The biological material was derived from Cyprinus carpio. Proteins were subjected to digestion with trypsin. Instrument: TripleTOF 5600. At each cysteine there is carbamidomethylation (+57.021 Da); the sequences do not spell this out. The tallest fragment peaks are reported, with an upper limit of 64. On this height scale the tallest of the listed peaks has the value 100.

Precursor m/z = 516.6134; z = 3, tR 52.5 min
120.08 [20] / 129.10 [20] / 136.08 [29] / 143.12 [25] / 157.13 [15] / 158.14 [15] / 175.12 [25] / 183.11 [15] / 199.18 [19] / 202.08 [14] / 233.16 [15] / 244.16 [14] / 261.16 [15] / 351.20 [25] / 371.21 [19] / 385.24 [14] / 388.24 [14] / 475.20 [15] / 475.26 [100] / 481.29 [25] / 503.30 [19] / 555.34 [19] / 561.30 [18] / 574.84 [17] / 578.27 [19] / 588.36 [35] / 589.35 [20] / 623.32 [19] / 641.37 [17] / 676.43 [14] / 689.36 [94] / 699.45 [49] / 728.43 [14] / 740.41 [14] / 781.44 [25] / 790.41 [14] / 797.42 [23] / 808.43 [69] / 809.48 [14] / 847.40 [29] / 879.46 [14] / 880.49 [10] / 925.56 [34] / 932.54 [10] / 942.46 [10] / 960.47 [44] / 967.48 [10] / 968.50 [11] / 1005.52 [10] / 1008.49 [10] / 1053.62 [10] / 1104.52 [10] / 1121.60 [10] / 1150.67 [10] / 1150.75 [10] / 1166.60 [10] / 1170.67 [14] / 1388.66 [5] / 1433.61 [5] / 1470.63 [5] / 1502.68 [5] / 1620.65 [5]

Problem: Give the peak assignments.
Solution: y1 +R 175.12, y4 +SNV 475.26, y5 +L 588.36, y7 +GY 808.43, y8 +A 879.46, y10²⁺ +RL 574.84, y12²⁺ +ND 689.36, b7 740.41, b8 +G 797.42, b9 +Y 960.47, y3-NH3 371.21, y7-H2O 790.41, a2 143.12, Imm-Y 136.08

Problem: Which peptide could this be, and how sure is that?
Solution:
1. GLNDRLAGYLSNVR, 99%

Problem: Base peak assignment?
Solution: m/z 475.26 is assigned as y4, that is, the last 4 residues (SNVR), charge 1+.

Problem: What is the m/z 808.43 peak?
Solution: m/z 808.43: y7, the last 7 residues (GYLSNVR), charge 1+.

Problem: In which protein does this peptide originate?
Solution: Zgc:92380 (A0A8C1V8Q6), residues 63 to 76; the same sequence is also encoded elsewhere (other genes: 7).